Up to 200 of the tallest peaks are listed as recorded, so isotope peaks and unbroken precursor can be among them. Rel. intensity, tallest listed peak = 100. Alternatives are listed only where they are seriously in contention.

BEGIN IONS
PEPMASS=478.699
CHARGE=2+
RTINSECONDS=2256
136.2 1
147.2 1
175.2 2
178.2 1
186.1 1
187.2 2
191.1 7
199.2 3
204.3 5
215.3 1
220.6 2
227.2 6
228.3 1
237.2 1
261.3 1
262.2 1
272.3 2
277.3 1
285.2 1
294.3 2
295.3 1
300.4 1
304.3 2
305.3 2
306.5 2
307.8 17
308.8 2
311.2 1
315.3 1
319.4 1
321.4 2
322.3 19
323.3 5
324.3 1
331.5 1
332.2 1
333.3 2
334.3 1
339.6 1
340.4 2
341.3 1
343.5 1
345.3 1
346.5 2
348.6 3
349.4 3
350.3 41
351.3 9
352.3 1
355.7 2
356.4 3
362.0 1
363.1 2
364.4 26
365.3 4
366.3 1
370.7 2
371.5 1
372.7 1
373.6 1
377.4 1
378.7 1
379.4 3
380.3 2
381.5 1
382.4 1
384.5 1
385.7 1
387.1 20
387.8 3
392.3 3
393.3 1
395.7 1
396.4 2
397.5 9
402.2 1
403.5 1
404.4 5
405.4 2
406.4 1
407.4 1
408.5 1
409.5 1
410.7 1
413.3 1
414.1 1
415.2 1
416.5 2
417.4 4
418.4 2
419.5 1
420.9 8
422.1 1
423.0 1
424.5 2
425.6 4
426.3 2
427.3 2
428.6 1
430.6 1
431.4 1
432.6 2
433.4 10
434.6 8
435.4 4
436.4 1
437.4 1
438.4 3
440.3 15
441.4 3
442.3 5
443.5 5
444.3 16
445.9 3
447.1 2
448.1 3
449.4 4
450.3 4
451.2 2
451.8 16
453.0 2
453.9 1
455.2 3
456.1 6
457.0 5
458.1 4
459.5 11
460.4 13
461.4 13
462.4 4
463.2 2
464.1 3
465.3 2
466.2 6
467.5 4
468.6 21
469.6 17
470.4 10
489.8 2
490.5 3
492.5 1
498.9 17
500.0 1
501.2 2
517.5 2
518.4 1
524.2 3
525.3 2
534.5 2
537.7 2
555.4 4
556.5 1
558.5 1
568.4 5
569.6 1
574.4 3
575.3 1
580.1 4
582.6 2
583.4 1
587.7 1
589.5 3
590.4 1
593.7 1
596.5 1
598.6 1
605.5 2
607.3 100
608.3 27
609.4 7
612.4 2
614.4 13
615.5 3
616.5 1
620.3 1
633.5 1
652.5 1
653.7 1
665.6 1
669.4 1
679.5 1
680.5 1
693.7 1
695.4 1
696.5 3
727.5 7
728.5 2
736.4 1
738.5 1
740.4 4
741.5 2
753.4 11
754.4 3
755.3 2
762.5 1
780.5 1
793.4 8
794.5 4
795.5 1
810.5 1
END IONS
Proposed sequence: YWC(+71.04)NDGK
Confidence: probable
Modified residues: propionamide on C3 | Molecular formula: C42H57N11O13S | Theoretical neutral mass: 955.3858 Da | Backbone bonds with an ion: 4 of 6 | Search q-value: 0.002
Assigned peaks: y2 at 204.3; a2 at 322.3; b2 at 350.3; b2 isotope at 351.3; y6 2+ at 397.5; y4 at 433.4; b3 at 524.2; y5 at 607.3; y5 isotope at 608.3; b5 at 753.4; b5 isotope at 754.4

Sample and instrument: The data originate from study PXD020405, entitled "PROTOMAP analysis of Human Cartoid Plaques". In terms of species, the sample is from Homo sapiens. Proteins were cut into peptides with trypsin. Frag. method: CID. Fragment m/z values are accurate only to about 0.5.